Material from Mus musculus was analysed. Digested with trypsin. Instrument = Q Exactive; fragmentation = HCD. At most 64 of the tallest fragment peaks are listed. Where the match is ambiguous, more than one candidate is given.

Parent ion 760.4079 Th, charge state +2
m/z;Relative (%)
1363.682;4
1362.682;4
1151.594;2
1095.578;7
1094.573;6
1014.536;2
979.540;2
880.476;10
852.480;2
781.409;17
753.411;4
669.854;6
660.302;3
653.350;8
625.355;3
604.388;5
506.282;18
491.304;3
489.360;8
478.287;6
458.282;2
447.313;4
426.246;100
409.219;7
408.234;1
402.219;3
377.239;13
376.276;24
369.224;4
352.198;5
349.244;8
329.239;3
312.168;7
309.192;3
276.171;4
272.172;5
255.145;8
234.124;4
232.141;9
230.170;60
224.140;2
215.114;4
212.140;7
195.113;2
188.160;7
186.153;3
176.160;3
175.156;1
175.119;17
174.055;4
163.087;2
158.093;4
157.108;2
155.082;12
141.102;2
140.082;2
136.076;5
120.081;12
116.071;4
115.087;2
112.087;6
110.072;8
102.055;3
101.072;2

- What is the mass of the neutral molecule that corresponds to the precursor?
  The expression (m/z − 1.00728) × 2 evaluates to 1518.801 Da.

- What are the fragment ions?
  175.119 [y1]; 272.172 [y2]; 369.224 [y3]; 426.246 [y4]; 1014.536 [y9]; 377.239 [b1]; 506.282 [b2]; 653.350 [b3]; 781.409 [b4]; 880.476 [b5]; 979.540 [b6]; 1094.573 [b7]; 1151.594 [b8]; 157.108 [y1-H2O]; 158.093 [y1-NH3]; 255.145 [y2-NH3]; 352.198 [y3-NH3]; 408.234 [y4-H2O]; 409.219 [y4-NH3]; 349.244 [a1]; 478.287 [a2]; 625.355 [a3]; 753.411 [a4]; 852.480 [a5]; 155.082 [int(GP)]; 195.113 [int(PP)]; 101.072 [imm. Q]; 102.055 [imm. E]; 112.087 [imm. R-NH3]; 120.081 [imm. F]; 230.170 [whole tag]; 1095.578 [b7 isotope]

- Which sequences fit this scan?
  [TMT6plex]-FEFQVVDGPPR [99%]

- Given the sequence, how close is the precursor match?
  The computed m/z is 760.4090; the error is therefore -1.4 ppm.

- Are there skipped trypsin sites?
  Count: 0.